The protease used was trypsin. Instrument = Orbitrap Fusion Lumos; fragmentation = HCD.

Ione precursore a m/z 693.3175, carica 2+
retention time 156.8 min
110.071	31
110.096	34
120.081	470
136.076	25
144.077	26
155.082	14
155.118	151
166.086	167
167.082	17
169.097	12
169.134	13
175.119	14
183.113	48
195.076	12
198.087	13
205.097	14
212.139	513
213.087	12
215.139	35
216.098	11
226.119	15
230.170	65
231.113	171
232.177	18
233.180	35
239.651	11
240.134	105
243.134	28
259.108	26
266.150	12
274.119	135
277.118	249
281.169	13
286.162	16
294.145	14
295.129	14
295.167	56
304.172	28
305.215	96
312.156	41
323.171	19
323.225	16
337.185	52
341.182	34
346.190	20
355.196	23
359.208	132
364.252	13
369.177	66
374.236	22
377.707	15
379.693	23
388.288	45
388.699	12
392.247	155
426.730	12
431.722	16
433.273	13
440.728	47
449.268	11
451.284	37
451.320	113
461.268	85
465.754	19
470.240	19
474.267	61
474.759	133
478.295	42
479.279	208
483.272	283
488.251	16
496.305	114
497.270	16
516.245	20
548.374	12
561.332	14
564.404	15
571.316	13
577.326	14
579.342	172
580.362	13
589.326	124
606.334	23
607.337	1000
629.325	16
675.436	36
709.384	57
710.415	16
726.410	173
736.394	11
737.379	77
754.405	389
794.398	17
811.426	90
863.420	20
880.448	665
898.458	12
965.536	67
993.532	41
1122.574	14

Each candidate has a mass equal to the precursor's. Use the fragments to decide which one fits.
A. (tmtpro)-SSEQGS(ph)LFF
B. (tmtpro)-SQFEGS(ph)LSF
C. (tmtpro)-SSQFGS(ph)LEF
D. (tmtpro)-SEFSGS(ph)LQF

Candidate C.

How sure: 0.99
Peak annotations:
120.081,immonium F
166.086,y(1)
198.087,int(SQ-H2O)
205.097,int(FG)
215.139,int(LE-CO)
216.098,int(SQ)
243.134,int(LE)
277.118,y(2)-H2O
295.129,y(2)
305.215,cleaved tag
364.252,a(1)
392.247,b(1)
451.284,a(2)
461.268,b(2)-H2O
479.279,b(2)
579.342,a(3)
589.326,b(3)-H2O
607.337,b(3)
726.410,a(4)
736.394,b(4)-H2O
737.379,b(4)-NH3
754.405,b(4)
794.398,b(5)-NH3
811.426,b(5)
880.448,b(6)-H3PO4
993.532,b(7)-H3PO4
1122.574,b(8)-H3PO4